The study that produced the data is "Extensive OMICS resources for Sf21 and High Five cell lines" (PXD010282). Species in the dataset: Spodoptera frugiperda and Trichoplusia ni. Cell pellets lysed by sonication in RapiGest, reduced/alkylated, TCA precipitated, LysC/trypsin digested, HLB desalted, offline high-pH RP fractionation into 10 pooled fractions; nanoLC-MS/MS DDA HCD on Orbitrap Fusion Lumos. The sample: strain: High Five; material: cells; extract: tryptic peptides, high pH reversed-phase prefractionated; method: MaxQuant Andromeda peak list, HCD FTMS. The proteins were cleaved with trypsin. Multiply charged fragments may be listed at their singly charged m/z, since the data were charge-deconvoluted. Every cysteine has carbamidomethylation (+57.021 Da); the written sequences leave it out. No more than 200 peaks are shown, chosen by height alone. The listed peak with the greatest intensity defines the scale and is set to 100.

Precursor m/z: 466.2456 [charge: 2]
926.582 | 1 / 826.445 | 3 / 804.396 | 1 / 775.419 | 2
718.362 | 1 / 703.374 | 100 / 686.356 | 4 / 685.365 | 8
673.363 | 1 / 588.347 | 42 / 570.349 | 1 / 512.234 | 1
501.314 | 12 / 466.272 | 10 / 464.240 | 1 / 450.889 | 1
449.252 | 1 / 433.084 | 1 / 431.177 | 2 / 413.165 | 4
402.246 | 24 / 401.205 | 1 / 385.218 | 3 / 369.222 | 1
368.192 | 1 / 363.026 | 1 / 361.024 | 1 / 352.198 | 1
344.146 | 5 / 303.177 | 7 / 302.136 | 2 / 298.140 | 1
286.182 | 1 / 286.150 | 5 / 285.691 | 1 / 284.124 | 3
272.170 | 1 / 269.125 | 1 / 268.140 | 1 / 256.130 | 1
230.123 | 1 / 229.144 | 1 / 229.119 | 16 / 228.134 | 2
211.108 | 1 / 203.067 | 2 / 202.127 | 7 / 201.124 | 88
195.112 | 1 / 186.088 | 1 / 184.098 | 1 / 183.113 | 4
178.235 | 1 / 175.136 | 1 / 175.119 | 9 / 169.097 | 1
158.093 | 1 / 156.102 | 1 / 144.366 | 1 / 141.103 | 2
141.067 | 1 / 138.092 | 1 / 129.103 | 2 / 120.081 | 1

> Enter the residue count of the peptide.
It has 8 residues.

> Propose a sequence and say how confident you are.
DLDSVVQR [99%]

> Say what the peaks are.
703.374 is y(6), 201.124 is a(2), 588.347 is y(5), 402.246 is y(3), 229.119 is b(2), 501.314 is y(4), 175.119 is y(1), 685.365 is y(6)-H2O, 303.177 is y(2), 202.127 is a(2) isotope, 344.146 is b(3), 286.150 is y(2)-NH3, 413.165 is b(4)-H2O, 385.218 is y(3)-NH3, 284.124 is int DSV-H2O, 203.067 is int DS, 302.136 is int DSV, 228.134 is int VQ, 431.177 is b(4), 211.108 is b(2)-H2O, 401.205 is int DSVV, 512.234 is b(5)-H2O, 158.093 is y(1)-NH3, 230.123 is b(2) isotope

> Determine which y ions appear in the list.
y1, y2, y3, y4, y5 and y6.

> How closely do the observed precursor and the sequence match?
The theoretical m/z is 466.2458, which gives an error of -0.4 ppm.

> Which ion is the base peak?
At m/z 703.374 the ion is y(6), which denotes the last 6 residues (DSVVQR), charge 1+.

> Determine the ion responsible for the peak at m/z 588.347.
The identity of the m/z 588.347 peak is y(5): the last 5 residues (SVVQR), charge 1+.